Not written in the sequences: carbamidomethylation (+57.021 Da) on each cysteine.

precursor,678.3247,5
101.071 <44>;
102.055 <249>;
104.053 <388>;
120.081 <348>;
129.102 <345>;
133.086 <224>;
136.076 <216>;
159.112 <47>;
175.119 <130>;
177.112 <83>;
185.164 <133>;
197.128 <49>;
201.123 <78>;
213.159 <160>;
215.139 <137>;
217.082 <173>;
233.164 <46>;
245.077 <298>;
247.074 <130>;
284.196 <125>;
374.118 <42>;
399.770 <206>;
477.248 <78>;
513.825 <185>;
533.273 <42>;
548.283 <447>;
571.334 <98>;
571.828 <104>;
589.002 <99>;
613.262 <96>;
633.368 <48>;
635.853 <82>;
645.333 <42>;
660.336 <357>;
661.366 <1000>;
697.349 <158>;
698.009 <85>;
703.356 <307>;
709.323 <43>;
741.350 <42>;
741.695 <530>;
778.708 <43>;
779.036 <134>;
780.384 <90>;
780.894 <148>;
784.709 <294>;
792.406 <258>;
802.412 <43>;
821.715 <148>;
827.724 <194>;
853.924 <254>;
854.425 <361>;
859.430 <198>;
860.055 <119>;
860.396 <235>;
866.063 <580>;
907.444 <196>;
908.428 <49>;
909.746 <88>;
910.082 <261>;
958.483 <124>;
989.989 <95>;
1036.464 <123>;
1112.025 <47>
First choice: KGAYGALMDEEDEGSKFCEEDIDQILLRR
Confidence in the match: 99%
Lower-ranked matches: none found
PTMs: only the fixed ones | Molecular formula: C143H227N39O52S2 | Calculated monoisotopic mass: 3386.5759 Da | Bonds covered: 16 of 28 | Source protein: Chromodomain-helicase-DNA-binding protein 7 (CHD7, Q9P2D1) | Position in protein: 1466-1494 | Order not shown by the fragments: K1-G5, G14-K16, C18-E19, I22-D23, Q24-R28
Peak labels:
101.071 <44> = Imm-Q;
102.055 <249> = Imm-E;
104.053 <388> = Imm-M;
120.081 <348> = Imm-F;
129.102 <345> = none;
133.086 <224> = none;
136.076 <216> = Imm-Y;
159.112 <47> = none;
175.119 <130> = y1;
177.112 <83> = none;
185.164 <133> = none;
197.128 <49> = none;
201.123 <78> = none;
213.159 <160> = none;
215.139 <137> = none;
217.082 <173> = int. DE-CO;
233.164 <46> = none;
245.077 <298> = int. DE;
247.074 <130> = int. MD;
284.196 <125> = none;
374.118 <42> = int. DEE;
399.770 <206> = y6^2+;
477.248 <78> = b5;
513.825 <185> = y8^2+;
533.273 <42> = none;
548.283 <447> = b6;
571.334 <98> = y9^2+;
571.828 <104> = none;
589.002 <99> = none;
613.262 <96> = none;
633.368 <48> = a7;
635.853 <82> = y10^2+;
645.333 <42> = none;
660.336 <357> = y16^3+;
661.366 <1000> = b7;
697.349 <158> = none;
698.009 <85> = none;
703.356 <307> = y17^3+;
709.323 <43> = none;
741.350 <42> = none;
741.695 <530> = y18^3+;
778.708 <43> = none;
779.036 <134> = none;
780.384 <90> = y12^2+;
780.894 <148> = none;
784.709 <294> = y19^3+;
792.406 <258> = b8;
802.412 <43> = none;
821.715 <148> = none;
827.724 <194> = y20^3+;
853.924 <254> = y13^2+;
854.425 <361> = y13^2+ 13C;
859.430 <198> = none;
860.055 <119> = none;
860.396 <235> = none;
866.063 <580> = y21^3+;
907.444 <196> = b9;
908.428 <49> = none;
909.746 <88> = y22^3+;
910.082 <261> = y22^3+ 13C;
958.483 <124> = none;
989.989 <95> = y16^2+;
1036.464 <123> = b10;
1112.025 <47> = y18^2+

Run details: The sample analysed here came from Homo sapiens. The digesting enzyme was trypsin. Precursor fragmentation: HCD.